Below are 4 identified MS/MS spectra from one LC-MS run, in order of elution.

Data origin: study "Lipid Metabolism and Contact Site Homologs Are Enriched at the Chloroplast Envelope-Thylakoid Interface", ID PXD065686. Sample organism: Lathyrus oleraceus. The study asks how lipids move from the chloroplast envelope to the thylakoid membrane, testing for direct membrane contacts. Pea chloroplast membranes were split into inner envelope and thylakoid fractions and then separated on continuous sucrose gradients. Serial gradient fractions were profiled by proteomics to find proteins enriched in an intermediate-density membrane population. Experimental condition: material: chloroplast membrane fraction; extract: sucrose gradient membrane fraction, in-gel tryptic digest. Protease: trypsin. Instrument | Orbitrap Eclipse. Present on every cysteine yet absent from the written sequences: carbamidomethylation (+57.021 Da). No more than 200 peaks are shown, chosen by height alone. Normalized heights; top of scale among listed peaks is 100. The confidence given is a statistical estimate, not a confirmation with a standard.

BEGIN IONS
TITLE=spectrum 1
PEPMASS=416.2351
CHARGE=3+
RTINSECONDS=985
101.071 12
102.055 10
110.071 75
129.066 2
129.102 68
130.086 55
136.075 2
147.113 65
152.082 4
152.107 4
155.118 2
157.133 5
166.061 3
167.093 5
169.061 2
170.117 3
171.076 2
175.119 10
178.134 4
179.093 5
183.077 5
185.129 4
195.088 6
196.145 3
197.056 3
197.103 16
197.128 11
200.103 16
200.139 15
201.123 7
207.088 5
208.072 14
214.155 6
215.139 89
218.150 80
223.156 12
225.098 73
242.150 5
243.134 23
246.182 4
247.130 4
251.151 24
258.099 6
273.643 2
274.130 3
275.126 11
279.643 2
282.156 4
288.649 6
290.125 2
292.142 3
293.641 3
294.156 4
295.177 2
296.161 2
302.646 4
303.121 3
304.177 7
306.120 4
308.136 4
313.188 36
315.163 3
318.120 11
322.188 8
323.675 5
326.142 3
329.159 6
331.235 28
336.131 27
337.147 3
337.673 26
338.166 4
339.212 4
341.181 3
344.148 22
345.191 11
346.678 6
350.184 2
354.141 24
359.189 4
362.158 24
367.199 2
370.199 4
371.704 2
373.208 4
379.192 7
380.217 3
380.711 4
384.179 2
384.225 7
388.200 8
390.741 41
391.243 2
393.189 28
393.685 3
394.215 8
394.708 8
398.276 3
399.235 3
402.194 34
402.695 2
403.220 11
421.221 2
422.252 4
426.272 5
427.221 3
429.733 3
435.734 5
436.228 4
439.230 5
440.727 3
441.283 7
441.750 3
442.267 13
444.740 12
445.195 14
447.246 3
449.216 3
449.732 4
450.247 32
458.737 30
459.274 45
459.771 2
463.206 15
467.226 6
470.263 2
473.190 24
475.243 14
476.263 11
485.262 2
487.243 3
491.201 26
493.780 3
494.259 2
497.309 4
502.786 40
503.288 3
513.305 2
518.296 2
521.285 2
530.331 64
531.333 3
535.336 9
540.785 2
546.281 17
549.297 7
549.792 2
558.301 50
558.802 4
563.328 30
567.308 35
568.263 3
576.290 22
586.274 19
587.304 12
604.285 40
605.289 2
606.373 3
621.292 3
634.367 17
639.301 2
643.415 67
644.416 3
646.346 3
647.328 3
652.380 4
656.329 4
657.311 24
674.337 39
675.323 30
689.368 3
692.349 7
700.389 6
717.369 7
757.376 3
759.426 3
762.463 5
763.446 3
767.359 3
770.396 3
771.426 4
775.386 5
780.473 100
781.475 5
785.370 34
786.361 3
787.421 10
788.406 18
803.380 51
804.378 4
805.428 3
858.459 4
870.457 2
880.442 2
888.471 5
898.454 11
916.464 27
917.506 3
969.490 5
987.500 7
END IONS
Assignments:
y1 +K	147.113
y2 +A	218.150
y3 +I	331.235
y5 +AQ	530.331
y6 +L	643.415
y7 +H	780.473
y7^2	390.741
y8^2 +H	459.274
y9^2 +S	502.786
y10^2 +E	567.308
b2 +LE	243.134
b4 +SH	467.226
b5 +H	604.285
b5^2	302.646
b6 +L	717.369
b6^2	359.189
b7 +A	788.406
b7^2	394.708
b8 +Q	916.464
b8^2	458.737
y1-18	129.102
y1-17	130.086
y2-18	200.139
y2-17	201.123
y4-18	441.283
y4-17	442.267
y5-17	513.305
y7-17	763.446
y9-18^2	493.780
y10-18^2	558.301
b4-18	449.216
b5-18	586.274
b5-18^2	293.641
b6-18^2	350.184
b7-18	770.396
b8-18	898.454
b8-18^2	449.732
a2	215.139
a4	439.230
a5	576.290
a8	888.471
int LA-28	157.133
int LA	185.129
int SH-28	197.103
int AQ	200.103
int SH-18	207.088
int QI-28	214.155
int HL-28	223.156
int SH	225.098
int QI	242.150
int HH-28	247.130
int HL	251.151
int HH	275.126
int LAQ	313.188
int HLA	322.188
int ESH-18	336.131
int SHH-18	344.148
int ESH	354.141
int SHH	362.158
int AQIA	384.225
int LAQI	426.272
int HLAQ	450.247
int SHHL	475.243
int ESHH	491.201
Q immonium	101.071
E immonium	102.055
H immonium	110.071
y7^2+i	391.243
y8^2+i	459.771
y9^2+i	503.288
y5+i	531.333
y10-18^2+i	558.802
b5+i	605.289
y6+i	644.416
y7+i	781.475
Possible peptides:
1) LESHHLAQIAK - 99%

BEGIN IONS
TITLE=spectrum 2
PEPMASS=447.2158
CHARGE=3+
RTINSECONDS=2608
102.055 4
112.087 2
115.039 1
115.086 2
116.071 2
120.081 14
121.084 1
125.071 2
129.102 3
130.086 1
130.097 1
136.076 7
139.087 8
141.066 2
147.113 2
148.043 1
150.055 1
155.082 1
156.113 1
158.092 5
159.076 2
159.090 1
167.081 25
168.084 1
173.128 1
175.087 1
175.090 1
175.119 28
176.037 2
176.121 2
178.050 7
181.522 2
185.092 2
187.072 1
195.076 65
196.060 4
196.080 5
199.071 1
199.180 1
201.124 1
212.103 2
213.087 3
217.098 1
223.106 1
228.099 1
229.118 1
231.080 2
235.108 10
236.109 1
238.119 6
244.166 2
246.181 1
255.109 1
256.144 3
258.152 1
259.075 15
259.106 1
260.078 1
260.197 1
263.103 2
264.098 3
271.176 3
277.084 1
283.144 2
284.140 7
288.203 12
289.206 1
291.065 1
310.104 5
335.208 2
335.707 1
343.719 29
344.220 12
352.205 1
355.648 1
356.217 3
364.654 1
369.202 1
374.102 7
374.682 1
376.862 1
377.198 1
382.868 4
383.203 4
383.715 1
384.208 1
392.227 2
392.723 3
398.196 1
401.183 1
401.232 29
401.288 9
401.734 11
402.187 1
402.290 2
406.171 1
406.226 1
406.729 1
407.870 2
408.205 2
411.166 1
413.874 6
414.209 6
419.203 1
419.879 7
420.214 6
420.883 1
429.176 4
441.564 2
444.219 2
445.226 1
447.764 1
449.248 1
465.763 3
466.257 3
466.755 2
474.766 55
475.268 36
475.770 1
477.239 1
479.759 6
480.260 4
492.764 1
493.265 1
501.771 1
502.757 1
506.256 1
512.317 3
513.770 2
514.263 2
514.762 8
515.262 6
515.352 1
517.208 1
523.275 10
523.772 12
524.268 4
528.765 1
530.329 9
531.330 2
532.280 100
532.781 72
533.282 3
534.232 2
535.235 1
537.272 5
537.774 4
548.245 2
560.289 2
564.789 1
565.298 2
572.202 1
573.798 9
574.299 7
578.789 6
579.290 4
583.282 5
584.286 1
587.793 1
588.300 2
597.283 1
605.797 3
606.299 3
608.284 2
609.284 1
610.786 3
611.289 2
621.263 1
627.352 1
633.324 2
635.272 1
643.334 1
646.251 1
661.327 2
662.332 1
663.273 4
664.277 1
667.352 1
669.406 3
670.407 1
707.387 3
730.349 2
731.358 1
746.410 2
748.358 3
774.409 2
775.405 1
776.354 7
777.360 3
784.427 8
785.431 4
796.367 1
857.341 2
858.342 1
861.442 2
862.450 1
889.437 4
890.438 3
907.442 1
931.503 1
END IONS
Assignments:
y1 +R	175.119
y2 +I	288.203
y3 +I	401.288
y4 +E	530.329
y5^2 +R	343.719
y6^2 +D	401.232
y7^2 +F	474.766
y8^2 +D	532.280
y9^2 +M(ox)	605.797
b2 +EM(ox)	277.084
y1-17	158.092
y2-17	271.176
y4-18	512.317
y5-17	669.406
y5-17^2	335.208
y6-17	784.427
y6-18^2	392.227
y6-17^2	392.723
y7-17	931.503
y7-18^2	465.763
y7-17^2	466.257
y8-18^2	523.275
y9-64^2	573.798
y9-17^2	597.283
b2-64	213.087
b2-18	259.075
b3-18	374.102
a1	102.055
int DF-28	235.108
int DF	263.103
int EII	356.217
int FDR	419.203
int DREI	514.263
int DFDR	534.232
int FDRE	548.245
R-17 immonium	112.087
F immonium	120.081
F immonium+i	121.084
y1+i	176.121
int DF-28+i	236.109
b2-18+i	260.078
y2+i	289.206
y5-17^2+i	335.707
y5^2+i	344.220
y6^2+i	401.734
y3+i	402.290
y7-17^2+i	466.755
y7^2+i	475.268
y7^2+2i	475.770
y8-18^2+i	523.772
y4+i	531.330
y8^2+i	532.781
y8^2+2i	533.282
int DFDR+i	535.235
y9-64^2+i	574.299
y9^2+i	606.299
y5-17+i	670.407
y6-17+i	785.431
Possible peptides:
1) EM(ox)DFDREIIR - 99%

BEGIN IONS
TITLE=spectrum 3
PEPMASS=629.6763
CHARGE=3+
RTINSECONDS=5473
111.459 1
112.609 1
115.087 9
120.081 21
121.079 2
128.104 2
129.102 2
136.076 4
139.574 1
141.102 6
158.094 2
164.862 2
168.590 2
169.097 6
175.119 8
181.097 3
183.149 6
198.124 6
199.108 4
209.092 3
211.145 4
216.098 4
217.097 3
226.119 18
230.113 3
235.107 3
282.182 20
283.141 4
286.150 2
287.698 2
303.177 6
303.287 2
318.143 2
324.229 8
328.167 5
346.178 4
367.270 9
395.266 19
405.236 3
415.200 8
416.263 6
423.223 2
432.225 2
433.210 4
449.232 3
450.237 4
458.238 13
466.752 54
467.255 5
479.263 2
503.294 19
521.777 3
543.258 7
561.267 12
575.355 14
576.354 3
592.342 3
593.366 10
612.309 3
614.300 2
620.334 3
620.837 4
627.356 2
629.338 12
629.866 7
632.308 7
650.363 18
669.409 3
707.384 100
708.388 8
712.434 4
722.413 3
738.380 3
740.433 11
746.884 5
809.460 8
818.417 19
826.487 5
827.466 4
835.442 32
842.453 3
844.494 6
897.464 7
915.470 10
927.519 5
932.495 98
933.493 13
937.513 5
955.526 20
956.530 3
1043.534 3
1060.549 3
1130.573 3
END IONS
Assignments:
y1 +R	175.119
y2 +Q	303.177
y3 +L	416.263
y4 +S	503.294
y5 +F	650.363
y6 +G	707.384
y7 +Q	835.442
y8 +P	932.495
y8^2	466.752
y9 +Q	1060.549
y13^2	746.884
b2 +AP	169.097
b3 +L	282.182
b4 +L	395.266
b6 +PT	593.366
b7 +F	740.433
b8 +S	827.466
b9 +Q	955.526
y1-17	158.094
y2-17	286.150
y7-17	818.417
y8-17	915.470
y8-17^2	458.238
y9-17	1043.534
y9-18^2	521.777
b6-18	575.355
b8-18	809.460
b9-18	937.513
a2	141.102
a4	367.270
int PT-18	181.097
int PL-28	183.149
int QP-28	198.124
int PT	199.108
int PL	211.145
int SQ	216.098
int FS-18	217.097
int QP	226.119
int FS	235.107
int PQG	283.141
int PLL	324.229
int PTF-18	328.167
int PTF	346.178
int PTFS	433.210
int PTFSQ	561.267
F immonium	120.081
y8^2+i	467.255
b6-18+i	576.354
y6+i	708.388
y8+i	933.493
b9+i	956.530
Possible peptides:
1) APLLPTFSQPQGFSLQR - 99%

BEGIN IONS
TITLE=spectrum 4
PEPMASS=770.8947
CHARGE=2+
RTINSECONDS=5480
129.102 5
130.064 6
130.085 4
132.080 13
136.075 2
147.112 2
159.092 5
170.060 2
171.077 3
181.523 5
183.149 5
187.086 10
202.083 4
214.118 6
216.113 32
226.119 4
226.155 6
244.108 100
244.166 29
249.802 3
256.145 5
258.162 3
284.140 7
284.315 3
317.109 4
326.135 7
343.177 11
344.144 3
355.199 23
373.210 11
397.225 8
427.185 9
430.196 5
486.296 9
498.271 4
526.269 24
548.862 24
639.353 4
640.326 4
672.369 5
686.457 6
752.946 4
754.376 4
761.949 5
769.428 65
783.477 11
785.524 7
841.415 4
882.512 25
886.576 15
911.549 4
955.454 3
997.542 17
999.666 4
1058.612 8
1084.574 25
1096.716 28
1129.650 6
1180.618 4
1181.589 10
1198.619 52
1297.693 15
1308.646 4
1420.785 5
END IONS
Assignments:
y1 +K	147.112
y2 +P	244.166
y3 +E	373.210
y4 +I	486.296
y5 +W	672.369
y7 +LP	882.512
y8 +D	997.542
y9 +S	1084.574
y10 +N	1198.619
y11 +V	1297.693
b2 +GW	244.108
b3 +V	343.177
y1-18	129.102
y1-17	130.085
y2-18	226.155
y3-18	355.199
y10-18	1180.618
y10-17	1181.589
a2	216.113
int NS	202.083
int VN	214.118
int PW-28	256.145
int PW	284.140
int NSD	317.109
int LPW	397.225
int NSDL	430.196
int PWIE	526.269
W immonium	159.092
Possible peptides:
1) GWVNSDLPWIEPK - 99%